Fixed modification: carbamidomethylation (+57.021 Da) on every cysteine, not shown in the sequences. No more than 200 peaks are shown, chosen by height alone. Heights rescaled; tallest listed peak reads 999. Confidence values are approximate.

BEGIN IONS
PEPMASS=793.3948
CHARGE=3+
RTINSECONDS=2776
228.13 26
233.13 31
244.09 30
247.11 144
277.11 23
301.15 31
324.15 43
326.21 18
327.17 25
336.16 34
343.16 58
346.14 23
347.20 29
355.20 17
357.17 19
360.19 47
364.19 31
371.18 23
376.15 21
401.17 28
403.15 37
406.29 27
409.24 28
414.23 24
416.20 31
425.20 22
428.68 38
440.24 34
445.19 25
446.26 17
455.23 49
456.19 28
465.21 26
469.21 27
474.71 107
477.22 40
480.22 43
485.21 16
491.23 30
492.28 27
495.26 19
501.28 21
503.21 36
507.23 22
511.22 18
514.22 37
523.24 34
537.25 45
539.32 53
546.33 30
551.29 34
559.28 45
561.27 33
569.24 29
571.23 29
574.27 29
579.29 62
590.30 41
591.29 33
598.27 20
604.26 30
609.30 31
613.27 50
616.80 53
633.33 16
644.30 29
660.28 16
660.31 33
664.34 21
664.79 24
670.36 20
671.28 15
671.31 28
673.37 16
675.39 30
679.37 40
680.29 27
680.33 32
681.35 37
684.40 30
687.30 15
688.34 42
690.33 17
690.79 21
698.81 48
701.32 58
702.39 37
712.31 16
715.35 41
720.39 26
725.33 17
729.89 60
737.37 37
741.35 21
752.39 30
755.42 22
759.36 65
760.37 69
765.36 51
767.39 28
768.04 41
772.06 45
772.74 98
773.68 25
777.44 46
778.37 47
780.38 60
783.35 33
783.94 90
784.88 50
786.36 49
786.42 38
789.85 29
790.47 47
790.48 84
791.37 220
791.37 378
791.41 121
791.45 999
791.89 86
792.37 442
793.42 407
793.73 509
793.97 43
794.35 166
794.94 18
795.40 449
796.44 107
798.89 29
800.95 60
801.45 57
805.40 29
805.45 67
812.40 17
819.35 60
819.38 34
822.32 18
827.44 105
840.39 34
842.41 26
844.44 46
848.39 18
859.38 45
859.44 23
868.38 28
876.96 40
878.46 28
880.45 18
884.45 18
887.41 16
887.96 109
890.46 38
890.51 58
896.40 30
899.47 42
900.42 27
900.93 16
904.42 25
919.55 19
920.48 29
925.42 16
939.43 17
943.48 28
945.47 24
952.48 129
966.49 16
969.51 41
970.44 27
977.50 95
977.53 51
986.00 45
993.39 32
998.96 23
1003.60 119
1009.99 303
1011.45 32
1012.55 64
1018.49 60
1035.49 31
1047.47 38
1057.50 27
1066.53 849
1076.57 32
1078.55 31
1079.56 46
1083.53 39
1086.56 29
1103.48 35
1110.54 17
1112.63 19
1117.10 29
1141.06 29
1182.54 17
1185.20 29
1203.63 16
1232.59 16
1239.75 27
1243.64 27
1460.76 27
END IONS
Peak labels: y7 = 827.44; y7²⁺ = 414.23; y9 +GK = 1012.55; y13 = 1460.76; y15²⁺ +NL = 844.44; y16²⁺ +S = 887.96; y17²⁺ +E = 952.48; y18²⁺ +D = 1009.99; y19²⁺ +I = 1066.53; y20³⁺ +M[+15.9949] = 760.37; b2 +VM[+15.9949] = 247.11; b3 +I = 360.19; b5 +DE = 604.26; y17-H2O²⁺ = 943.48; b8-H2O = 900.42; prec-CH4SO³⁺ = 772.06
First choice: VM[+15.9949]IDESNLADYVGKPVFHAEK
Confidence in the match: 0.90
Modified residues: oxidation on M2
Precursor error: +0.1 ppm
Intensity explained: 17%
Backbone bonds with an ion: 9 of 20
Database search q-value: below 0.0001
Stretches of unproven order: N7-L8, A9-V12, G13-K14, P15-K21

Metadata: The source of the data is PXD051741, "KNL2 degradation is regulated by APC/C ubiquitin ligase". The biological source of the sample is Arabidopsis thaliana. Protease: trypsin. Acquisition instrument: maXis.